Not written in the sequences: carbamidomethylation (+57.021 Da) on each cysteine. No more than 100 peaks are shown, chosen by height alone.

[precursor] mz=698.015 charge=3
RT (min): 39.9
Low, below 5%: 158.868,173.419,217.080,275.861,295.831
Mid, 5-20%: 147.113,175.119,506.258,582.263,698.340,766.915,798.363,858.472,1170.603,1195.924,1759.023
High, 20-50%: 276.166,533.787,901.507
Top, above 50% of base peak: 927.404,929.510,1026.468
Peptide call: ERGITISTAHVEYETETR
Confidence in the match: 0.90
Lower-ranked matches: -
Elemental formula: C88H142N26O33
Calculated mass: 2091.0233 Da
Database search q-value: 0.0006
Ions assigned: 175.119 y1, 276.166 y2, 506.258 y4, 798.363 y6, 927.404 y7, 1026.468 y8, 582.263 y9++, 858.472 b8, 929.510 b9, 533.787 b10++, 901.507 a9

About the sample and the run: Proteomics-type runs of Bacillus samples. Experimental condition: organism: Bacillus sp. Protease for the digest: trypsin.